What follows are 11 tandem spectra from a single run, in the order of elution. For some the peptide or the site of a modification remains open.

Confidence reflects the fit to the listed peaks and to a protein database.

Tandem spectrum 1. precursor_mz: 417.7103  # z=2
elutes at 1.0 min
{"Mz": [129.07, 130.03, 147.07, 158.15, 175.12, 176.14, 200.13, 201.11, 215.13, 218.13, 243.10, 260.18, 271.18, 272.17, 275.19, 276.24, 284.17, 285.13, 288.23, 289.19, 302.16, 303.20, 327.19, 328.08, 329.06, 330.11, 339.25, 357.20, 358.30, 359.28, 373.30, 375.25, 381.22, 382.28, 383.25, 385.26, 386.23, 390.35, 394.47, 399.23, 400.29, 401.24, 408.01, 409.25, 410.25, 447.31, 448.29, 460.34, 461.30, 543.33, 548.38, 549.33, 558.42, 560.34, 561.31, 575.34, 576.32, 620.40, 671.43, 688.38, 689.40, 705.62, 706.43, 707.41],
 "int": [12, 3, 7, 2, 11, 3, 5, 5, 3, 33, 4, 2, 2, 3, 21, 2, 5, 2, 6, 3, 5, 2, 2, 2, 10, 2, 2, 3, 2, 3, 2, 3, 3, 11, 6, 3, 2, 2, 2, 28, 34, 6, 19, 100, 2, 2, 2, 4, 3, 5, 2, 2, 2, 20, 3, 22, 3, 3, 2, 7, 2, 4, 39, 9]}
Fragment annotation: y1 +K (147.07), y2 +A (218.13), y3 +G (275.19), y4 +N[Deamidated] (390.35), y6 +NA (575.34), y7 +M (706.43), b2 +KM (260.18), b5 +NAN[Deamidated] (560.34), b7 +GA (688.38), y1-H2O (129.07), y4-NH3 (373.30), b2-NH3 (243.10), b3-NH3 (357.20), b5-NH3 (543.33), b7-NH3 (671.43), b5 isotope (561.31), y6 isotope (576.32), y7 isotope (707.41)
Matches: {"KMNAN[Deamidated]GAK": "95%"}
Chemical formula: C33H59N11O12S; Bond coverage: 6 of 7

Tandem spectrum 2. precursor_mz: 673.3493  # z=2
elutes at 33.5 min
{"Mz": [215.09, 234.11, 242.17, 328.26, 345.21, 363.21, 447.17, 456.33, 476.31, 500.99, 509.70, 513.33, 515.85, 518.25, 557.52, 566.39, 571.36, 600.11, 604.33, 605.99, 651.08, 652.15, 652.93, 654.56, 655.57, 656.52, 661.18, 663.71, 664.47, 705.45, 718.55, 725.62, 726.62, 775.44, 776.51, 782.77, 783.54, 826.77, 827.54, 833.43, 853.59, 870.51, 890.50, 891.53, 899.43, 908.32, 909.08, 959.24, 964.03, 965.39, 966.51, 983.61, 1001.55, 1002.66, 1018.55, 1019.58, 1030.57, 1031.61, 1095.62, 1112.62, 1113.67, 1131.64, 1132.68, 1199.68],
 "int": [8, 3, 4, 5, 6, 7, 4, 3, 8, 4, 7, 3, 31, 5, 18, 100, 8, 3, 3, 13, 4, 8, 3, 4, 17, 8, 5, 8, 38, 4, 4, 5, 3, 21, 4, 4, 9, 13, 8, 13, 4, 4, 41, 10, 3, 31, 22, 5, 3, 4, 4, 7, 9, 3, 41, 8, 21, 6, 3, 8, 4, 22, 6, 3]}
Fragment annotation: y2 +SK (234.11), y3 +E (363.21), y4 +I (476.31), y5 +Q (604.33), y6 +N (718.55), y7 +G (775.44), y8 +D (890.50), y9 +Q (1018.55), y10 +I (1131.64), y10^2+ (566.39), b2 +TL (215.09), b3 +I (328.26), b4 +Q (456.33), b5 +D (571.36), b8 +GNQ (870.51), b9 +I (983.61), b10 +E (1112.62), b11 +S (1199.68), y3-H2O (345.21), y9-NH3 (1001.55), y10-H2O^2+ (557.52), b10-NH3 (1095.62), p-H2O^2+ (664.47), y7 isotope (776.51), y8 isotope (891.53), y9-NH3 isotope (1002.66), y9 isotope (1019.58), y10 isotope (1132.68)
Matches: {"TLIQDGNQIESK": "99%"}
Chemical formula: C56H96N16O22; Bond coverage: 10 of 11

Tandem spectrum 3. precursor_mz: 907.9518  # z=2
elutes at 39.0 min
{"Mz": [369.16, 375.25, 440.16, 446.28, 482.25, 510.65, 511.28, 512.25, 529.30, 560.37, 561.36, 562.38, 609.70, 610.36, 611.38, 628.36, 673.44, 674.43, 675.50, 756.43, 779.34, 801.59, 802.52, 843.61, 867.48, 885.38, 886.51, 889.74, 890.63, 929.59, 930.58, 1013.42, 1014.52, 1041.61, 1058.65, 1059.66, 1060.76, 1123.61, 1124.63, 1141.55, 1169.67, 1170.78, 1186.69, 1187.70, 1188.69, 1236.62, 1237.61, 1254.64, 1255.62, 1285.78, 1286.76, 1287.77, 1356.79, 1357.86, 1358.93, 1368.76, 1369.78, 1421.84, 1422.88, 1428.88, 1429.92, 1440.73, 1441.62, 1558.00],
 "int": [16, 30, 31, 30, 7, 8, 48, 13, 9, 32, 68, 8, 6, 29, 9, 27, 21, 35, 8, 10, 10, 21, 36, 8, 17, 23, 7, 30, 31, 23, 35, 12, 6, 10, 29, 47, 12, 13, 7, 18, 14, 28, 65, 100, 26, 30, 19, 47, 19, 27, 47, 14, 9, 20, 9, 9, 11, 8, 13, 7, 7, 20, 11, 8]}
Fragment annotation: y3 +SIR (375.25), y4 +A (446.28), y5 +N[Deamidated] (561.36), y6 +L (674.43), y7 +Q (802.52), y8 +Q (930.58), y9 +E (1059.66), y10 +Q (1187.70), y11 +V (1286.76), y12 +A (1357.86), y13 +A (1428.88), y15^2+ +QE (843.61), b5 (529.30), b6 +V (628.36), b7 +Q (756.43), b8 +E (885.38), b9 +Q (1013.42), b10 +Q (1141.55), b11 +L (1254.64), b12 +N[Deamidated] (1369.78), b13 +A (1440.73), y9-H2O (1041.61), y10-H2O (1169.67), b3-H2O (369.16), b4-H2O (440.16), b5-H2O (511.28), b6-H2O (610.36), b8-H2O (867.48), b10-H2O (1123.61), b11-H2O (1236.62), y5 isotope (562.38), y6 isotope (675.50), b8 isotope (886.51), b9 isotope (1014.52), y9 isotope (1060.76), y10 isotope (1188.69), b11 isotope (1255.62), y11 isotope (1287.77), y12 isotope (1358.93), y13 isotope (1429.92), b13 isotope (1441.62)
Matches: {"EQEAAVQEQQLN[Deamidated]ASIR": "98%"}
Chemical formula: C74H123N23O30; Bond coverage: 12 of 15

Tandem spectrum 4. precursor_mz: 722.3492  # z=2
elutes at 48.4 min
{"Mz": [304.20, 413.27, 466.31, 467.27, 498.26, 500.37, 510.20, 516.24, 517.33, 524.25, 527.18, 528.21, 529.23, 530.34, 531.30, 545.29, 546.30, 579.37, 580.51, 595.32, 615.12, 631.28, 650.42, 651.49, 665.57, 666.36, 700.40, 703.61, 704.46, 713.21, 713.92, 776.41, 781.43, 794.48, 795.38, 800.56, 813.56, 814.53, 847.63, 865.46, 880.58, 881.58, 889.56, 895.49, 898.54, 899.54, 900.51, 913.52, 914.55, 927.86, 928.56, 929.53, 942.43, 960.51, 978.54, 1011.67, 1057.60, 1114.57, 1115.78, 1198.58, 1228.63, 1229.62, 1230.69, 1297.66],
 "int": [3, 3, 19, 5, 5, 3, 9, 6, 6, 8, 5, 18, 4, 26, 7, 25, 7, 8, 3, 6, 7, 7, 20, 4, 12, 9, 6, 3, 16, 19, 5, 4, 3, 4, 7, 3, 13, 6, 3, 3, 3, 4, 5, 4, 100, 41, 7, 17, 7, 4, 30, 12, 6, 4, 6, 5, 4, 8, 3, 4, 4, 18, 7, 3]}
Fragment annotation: y4 (466.31), y5 +I (579.37), y6 +A (650.42), y7 +Y (813.56), y8 +N[Deamidated] (928.56), y9 +E (1057.60), y10 +G (1114.57), y11 +D (1229.62), b5 (516.24), b6 +N[Deamidated] (631.28), b7 +Y (794.48), b8 +A (865.46), b9 +I (978.54), b11 +GY (1198.58), b12 +V (1297.66), b5-H2O (498.26), b7-H2O (776.41), b9-H2O (960.51), p-H2O^2+ (713.21), y4 isotope (467.27), y5 isotope (580.51), y6 isotope (651.49), y7 isotope (814.53), y8 isotope (929.53), y11 isotope (1230.69)
Matches: {"LTDGEN[Deamidated]YAIGYVK": "90%"}
Chemical formula: C65H98N14O23; Bond coverage: 10 of 12

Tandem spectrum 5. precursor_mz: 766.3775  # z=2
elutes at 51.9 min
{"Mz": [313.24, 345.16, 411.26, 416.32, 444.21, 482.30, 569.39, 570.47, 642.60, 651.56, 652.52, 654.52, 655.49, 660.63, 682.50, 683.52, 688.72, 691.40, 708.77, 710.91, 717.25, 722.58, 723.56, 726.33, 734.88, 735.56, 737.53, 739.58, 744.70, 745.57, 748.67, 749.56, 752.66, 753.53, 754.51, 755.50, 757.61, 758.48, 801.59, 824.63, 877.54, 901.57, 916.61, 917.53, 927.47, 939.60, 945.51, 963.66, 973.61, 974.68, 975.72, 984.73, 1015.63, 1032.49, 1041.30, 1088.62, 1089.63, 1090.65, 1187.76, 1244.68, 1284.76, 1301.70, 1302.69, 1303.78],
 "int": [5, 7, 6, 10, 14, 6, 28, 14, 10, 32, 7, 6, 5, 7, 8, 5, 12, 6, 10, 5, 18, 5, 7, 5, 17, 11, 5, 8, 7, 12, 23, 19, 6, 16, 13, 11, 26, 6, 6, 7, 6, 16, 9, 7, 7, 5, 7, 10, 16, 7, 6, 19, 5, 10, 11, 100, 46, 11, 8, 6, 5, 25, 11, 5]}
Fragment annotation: y3 +YTK (411.26), y4 +A (482.30), y5 +S (569.39), y6 +I (682.50), y7 +A (753.53), y8 +Y (916.61), y9 +G (973.61), y10 +N[Deamidated] (1088.62), y11 +V (1187.76), y12 +G (1244.68), y13 +G (1301.70), y13^2+ (651.56), y14^2+ +M (717.25), b4 (345.16), b5 +V (444.21), b10 (963.66), y7-H2O (735.56), y13-H2O^2+ (642.60), b10-H2O (945.51), b11-H2O (1032.49), a5 (416.32), p-H2O^2+ (757.61), y5 isotope (570.47), y8 isotope (917.53), y9 isotope (974.68), y10 isotope (1089.63), y13 isotope (1302.69)
Matches: {"VMGGVN[Deamidated]GYAISAYTK": "98%"}
Chemical formula: C68H106N16O22S; Bond coverage: 12 of 14

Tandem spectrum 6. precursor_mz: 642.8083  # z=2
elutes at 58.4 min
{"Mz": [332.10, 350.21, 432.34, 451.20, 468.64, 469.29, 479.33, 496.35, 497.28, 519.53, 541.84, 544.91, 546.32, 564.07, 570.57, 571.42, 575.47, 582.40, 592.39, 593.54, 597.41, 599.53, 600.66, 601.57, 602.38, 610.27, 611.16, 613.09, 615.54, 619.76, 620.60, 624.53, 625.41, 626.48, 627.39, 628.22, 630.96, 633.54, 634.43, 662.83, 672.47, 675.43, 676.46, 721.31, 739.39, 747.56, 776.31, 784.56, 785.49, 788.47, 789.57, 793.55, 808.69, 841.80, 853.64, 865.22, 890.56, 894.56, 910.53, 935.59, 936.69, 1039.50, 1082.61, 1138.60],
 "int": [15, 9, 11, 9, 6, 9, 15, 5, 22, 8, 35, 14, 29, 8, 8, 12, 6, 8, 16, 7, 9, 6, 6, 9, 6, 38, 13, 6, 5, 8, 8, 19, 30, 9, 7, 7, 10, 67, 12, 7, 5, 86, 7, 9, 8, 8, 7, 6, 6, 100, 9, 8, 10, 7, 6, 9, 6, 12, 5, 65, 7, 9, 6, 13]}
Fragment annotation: y4 (432.34), y5 +N (546.32), y6 +E (675.43), y7 +I (788.47), y8 +F (935.59), y9 +F (1082.61), y9^2+ (541.84), b3 +N[Deamidated]SF (350.21), b4 +F (497.28), b5 +I (610.27), b6 +E (739.39), b8 +NG (910.53), b9 +E (1039.50), b10 +V (1138.60), b3-H2O (332.10), b4-H2O (479.33), b5-H2O (592.39), b6-H2O (721.31), a4 (469.29), a5 (582.40), p-H2O^2+ (633.54), b5-H2O isotope (593.54), b5 isotope (611.16), y6 isotope (676.46), y7 isotope (789.57), y8 isotope (936.69)
Matches: {"N[Deamidated]SFFIENGEVK": "99%"}
Chemical formula: C58H85N13O20; Bond coverage: 9 of 10

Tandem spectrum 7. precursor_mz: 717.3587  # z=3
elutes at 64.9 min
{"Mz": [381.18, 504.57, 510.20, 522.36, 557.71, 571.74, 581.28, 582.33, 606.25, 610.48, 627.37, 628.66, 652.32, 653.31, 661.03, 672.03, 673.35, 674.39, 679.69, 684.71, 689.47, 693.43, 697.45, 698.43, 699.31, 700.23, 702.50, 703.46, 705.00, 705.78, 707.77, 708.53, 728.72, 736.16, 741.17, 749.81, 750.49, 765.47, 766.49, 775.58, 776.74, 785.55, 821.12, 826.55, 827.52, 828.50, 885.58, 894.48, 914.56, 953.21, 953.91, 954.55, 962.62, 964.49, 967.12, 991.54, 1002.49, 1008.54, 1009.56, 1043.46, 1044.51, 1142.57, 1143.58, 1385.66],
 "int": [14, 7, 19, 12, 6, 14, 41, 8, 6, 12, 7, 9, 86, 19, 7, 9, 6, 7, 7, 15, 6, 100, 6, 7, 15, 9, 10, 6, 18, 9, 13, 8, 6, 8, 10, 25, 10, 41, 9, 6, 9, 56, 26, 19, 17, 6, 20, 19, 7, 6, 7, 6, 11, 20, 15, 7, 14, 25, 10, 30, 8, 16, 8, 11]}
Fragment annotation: y3 +YAK (381.18), y4 +E (510.20), y5 +A (581.28), y6 +A (652.32), y7 +I (765.47), y8 +E (894.48), y9 +N (1008.54), y18^2+ (962.62), y19^3+ +I (679.69), b6 (627.37), b9 +SAE (914.56), b10 +E (1043.46), b10^2+ (522.36), b11 +V (1142.57), b11^2+ (571.74), b12^2+ +N (628.66), b13 +E (1385.66), b13^2+ (693.43), b14^2+ +I (749.81), b15^2+ +A (785.55), b16^2+ +A (821.12), b17^2+ +E (885.58), b18^2+ +Y (967.12), b19^2+ +A (1002.49), y9-NH3 (991.54), y12-H2O^2+ (674.39), y5 isotope (582.33), y6 isotope (653.31), y7 isotope (766.49), y9 isotope (1009.56), b10 isotope (1044.51), b11 isotope (1143.58)
Matches: {"IIGDGK[Carbamyl]SAEEVNEIAAEYAK": "75%", "none of these": "25%"}

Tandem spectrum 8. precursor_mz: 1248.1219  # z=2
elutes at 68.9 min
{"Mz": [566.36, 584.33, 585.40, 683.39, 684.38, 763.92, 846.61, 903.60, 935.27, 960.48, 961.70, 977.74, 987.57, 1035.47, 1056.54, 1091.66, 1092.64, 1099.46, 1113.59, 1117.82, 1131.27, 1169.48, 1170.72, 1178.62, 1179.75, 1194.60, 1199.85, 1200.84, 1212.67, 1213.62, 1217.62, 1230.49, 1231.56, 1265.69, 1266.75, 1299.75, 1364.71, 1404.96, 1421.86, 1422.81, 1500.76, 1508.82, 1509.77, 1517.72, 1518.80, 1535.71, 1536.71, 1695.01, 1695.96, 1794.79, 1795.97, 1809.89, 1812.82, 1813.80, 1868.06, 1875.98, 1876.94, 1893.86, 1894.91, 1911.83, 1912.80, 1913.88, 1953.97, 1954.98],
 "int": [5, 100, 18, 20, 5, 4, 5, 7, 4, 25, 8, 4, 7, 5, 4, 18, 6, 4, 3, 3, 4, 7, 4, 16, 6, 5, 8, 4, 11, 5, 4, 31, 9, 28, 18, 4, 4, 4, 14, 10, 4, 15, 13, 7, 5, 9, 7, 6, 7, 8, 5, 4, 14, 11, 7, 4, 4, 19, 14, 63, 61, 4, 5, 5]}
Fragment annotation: y6 (584.33), y7 +V (683.39), y8 +Y (846.61), y9 +G (903.60), y10 +G (960.48), y12 +SM (1178.62), y13 +S (1265.69), y14 +V (1364.71), y15 +G (1421.86), y16 +S (1508.82), y19 +N[Deamidated]GE (1809.89), y21 +SG (1953.97), b10 (987.57), b13 +SGV (1230.49), b16 +SSM (1535.71), b19 +GGY (1812.82), b20 +V (1911.83), y6-H2O (566.36), b11-H2O (1056.54), b12-H2O (1113.59), b13-H2O (1212.67), b14-H2O (1299.75), b16-H2O (1517.72), b19-H2O (1794.79), b20-H2O (1893.86), y11 or y23^2+ (1091.66), y6 isotope (585.40), y7 isotope (684.38), y12 isotope (1179.75), b13 isotope (1231.56), y13 isotope (1266.75), y15 isotope (1422.81), y16 isotope (1509.77), b16 isotope (1536.71), b19-H2O isotope (1795.97), b19 isotope (1813.80), b20-H2O isotope (1894.91), b20 isotope (1912.80), y21 isotope (1954.98)
Matches: {"VTIIDSGN[Deamidated]GESGVSSMGGYVPGVLAK": "95%"}
Chemical formula: C107H175N27O39S; Bond coverage: 12 of 25

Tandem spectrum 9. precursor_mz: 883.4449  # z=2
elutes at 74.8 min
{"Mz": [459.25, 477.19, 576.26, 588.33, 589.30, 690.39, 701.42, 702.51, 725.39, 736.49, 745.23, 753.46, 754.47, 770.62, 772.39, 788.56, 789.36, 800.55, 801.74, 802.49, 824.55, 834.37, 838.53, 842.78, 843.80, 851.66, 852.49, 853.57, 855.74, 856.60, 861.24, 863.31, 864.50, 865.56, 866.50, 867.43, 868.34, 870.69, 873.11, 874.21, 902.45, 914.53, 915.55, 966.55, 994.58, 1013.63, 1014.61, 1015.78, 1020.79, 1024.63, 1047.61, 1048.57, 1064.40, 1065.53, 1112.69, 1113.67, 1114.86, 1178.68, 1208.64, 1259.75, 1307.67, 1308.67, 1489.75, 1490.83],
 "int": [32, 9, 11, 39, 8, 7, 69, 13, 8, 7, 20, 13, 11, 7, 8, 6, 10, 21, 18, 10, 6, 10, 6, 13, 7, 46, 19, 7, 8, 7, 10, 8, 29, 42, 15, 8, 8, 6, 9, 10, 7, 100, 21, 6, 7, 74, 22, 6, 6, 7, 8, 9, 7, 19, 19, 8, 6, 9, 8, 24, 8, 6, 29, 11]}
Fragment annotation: y4 (459.25), y5 +E (588.33), y6 +L (701.42), y7 +V (800.55), y8 +N (914.53), y9 +V (1013.63), y10 +V (1112.69), y11 +M[Oxidation] (1259.75), y13 +N[Deamidated]D (1489.75), b6 (753.46), b8 +VN (966.55), b9 +V (1065.53), b10 +L (1178.68), b11 +E (1307.67), b7-H2O (834.37), b9-H2O (1047.61), b9-NH3 (1048.57), a6 (725.39), y5 isotope (589.30), y6 isotope (702.51), y8 isotope (915.55), y9 isotope (1014.61), y10 isotope (1113.67), b11 isotope (1308.67), y13 isotope (1490.83)
Matches: {"YIN[Deamidated]DM[Oxidation]VVNVLEGNLR": "95%"}
Chemical formula: C76H124N20O26S; Bond coverage: 9 of 14

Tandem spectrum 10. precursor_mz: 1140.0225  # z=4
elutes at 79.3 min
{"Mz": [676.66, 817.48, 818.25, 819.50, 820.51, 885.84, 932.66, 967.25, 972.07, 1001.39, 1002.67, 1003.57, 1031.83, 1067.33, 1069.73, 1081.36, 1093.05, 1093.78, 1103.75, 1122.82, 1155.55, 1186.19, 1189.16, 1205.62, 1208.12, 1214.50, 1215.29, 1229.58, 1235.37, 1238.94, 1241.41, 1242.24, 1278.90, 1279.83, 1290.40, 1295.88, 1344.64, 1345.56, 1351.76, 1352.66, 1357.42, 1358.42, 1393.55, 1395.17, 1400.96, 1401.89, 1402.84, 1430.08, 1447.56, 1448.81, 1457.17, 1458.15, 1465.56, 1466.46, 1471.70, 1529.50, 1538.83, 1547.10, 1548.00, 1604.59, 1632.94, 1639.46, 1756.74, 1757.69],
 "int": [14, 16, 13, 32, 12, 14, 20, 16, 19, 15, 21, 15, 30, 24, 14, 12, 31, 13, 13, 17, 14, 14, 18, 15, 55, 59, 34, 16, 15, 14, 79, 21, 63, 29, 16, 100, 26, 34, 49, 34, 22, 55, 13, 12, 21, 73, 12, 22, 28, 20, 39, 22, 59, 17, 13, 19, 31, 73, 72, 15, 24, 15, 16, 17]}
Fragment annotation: y7 (819.50), y8 +L (932.66), y14 (1632.94), y16^2+ +YH (967.25), y17^2+ +A (1002.67), y18^2+ +E (1067.33), y20^2+ +YM (1214.50), y21^2+ +E (1278.90), y23^2+ +N[Deamidated]M (1401.89), y24^2+ +Q (1465.56), y25^2+ +Y (1547.10), y26^3+ +I (1069.73), y27^2+ +A (1639.46), y32^3+ (1241.41), y33^3+ +Y (1295.88), y35^3+ +EW (1400.96), y36^3+ +S (1430.08), b13 (1351.76), b30^2+ (1756.74), y7 isotope (820.51), b13 isotope (1352.66)
Matches: {"VGNSEWYTGTANAIYQN[Deamidated]MEYMEAYHPDYVLILSGDHIYK": "30%", "VGN[Deamidated]SEWYTGTANAIYQNMEYMEAYHPDYVLILSGDHIYK": "10%", "VGNSEWYTGTAN[Deamidated]AIYQNMEYMEAYHPDYVLILSGDHIYK": "10%", "VGNSEWYTGTANAIYQ[Deamidated]NMEYMEAYHPDYVLILSGDHIYK": "10%", "none of these": "40%"}

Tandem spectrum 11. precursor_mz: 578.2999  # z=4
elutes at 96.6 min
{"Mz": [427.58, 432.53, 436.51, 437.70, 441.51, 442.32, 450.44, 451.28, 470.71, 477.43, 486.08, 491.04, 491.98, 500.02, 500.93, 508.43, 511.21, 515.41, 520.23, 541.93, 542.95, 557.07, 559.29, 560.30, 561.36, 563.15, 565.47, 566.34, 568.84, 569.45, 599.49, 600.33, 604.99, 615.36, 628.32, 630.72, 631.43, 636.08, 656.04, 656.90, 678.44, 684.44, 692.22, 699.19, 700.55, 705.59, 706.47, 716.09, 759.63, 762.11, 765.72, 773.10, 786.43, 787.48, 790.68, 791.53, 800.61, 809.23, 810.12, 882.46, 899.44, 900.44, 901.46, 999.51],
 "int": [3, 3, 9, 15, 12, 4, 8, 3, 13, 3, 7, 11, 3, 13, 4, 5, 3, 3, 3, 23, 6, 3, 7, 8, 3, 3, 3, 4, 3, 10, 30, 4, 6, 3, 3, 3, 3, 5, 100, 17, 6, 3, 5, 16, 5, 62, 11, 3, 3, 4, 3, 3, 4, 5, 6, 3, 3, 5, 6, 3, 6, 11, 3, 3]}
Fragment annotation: y9^2+ (541.93), y10^2+ +D (599.49), y11^2+ +I (656.04), y11^3+ (437.70), y12^2+ +V (705.59), y12^3+ (470.71), y18^3+ (699.19), b5 (615.36), b7 +N[Deamidated]G (787.48), b8 +L (900.44), b9 +V (999.51)
Matches: {"TIRDEN[Deamidated]GLVIDYKVEGDFPK at M+1": "85%", "none of these": "15%"}
Chemical formula: C103H161N25O35; Bond coverage: 7 of 19

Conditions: Cell pellets sonicated, proteins separated by SDS-PAGE with in-gel digestion, or S-Trap plus basic pH reversed-phase fractionation for pairwise pellets; supernatants enriched with StrataClean beads then gel. C18 nanoLC, CID data-dependent MS/MS on LTQ Orbitrap, Velos Pro or Elite. Recorded for this sample: medium: YCFA medium. The peptides come from proteins digested with trypsin. Method used for fragmentation: CID. The fragment scans are low resolution (about ±0.5 m/z).